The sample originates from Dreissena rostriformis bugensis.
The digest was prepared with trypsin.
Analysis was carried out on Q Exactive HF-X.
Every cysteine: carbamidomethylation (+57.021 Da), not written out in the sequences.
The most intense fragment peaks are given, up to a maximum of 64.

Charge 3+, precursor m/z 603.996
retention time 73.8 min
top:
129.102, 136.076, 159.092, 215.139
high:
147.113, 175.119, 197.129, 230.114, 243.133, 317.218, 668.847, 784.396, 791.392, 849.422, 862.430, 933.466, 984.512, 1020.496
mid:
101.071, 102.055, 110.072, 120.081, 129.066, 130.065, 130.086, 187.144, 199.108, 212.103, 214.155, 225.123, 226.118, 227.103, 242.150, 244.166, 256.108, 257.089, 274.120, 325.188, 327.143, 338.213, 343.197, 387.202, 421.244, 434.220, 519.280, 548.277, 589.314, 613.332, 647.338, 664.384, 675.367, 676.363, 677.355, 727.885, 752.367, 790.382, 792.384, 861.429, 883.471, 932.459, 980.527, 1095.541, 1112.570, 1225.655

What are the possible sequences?
EILTQIQTVHQSDGIK, very strong, 99%

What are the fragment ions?
215.14 a2, 129.10 y1-H2O, 784.40 y7, 147.11 y1, 984.51 y9, 243.13 b2, 668.85 y12-NH3(2+), 317.22 y3, 613.33 y11(2+), 325.19 int(LTQ-H2O), 101.07 Imm-Q, 1112.57 y10, 130.09 y1-NH3, 110.07 Imm-H, 343.20 int(LTQ), 647.34 y6, 727.89 y13(2+), 225.12 b2-H2O, 519.28 y5, 1095.54 y10-NH3, 677.36 y12(2+), 548.28 y10-NH3(2+), 883.47 y8, 102.06 a1, 1225.66 y11

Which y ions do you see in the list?
y1, y3, y5, y6, y7, y8, y9, y10, y11, y12 and y13.